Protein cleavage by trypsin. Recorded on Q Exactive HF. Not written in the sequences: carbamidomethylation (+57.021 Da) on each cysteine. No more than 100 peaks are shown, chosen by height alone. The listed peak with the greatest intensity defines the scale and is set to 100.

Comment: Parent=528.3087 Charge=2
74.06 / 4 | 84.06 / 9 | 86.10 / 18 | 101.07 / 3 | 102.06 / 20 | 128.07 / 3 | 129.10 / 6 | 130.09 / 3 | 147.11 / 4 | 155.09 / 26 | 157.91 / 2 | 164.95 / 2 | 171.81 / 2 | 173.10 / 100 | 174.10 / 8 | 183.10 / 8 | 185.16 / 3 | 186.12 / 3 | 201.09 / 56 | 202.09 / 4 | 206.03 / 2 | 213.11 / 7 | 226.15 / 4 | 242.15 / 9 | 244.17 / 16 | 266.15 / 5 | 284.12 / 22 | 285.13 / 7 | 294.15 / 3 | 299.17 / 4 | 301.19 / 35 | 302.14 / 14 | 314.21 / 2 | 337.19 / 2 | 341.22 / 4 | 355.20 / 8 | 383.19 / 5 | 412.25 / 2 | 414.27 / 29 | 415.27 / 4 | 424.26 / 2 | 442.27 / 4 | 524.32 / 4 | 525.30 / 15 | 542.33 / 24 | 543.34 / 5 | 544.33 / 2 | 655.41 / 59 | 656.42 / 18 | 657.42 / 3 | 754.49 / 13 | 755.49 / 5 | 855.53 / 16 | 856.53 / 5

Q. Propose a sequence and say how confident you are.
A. AETVIQLGPK
Probability: 99%
Close rivals: none found

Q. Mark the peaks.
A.
655.41 → y6
301.19 → y3
414.27 → y4
542.33 → y5
284.12 → b3-H2O
102.06 → imm. E
656.42 → y6 isotope
86.10 → imm. L/I
244.17 → y2
855.53 → y8
525.30 → y5-NH3
302.14 → b3
754.49 → y7
242.15 → IQ internal
129.10 → y1-H2O
543.34 → y5 isotope
755.49 → y7 isotope
383.19 → b4-H2O
856.53 → y8 isotope
415.27 → y4 isotope
442.27 → TVIQ internal
74.06 → imm. T
147.11 → y1
226.15 → y2-H2O
341.22 → VIQ internal
657.42 → y6 2nd isotope
130.09 → y1-NH3
101.07 → imm. Q
314.21 → TVI internal

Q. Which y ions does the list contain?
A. y1, y2, y3, y4, y5, y6, y7 and y8.

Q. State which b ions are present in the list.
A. b3.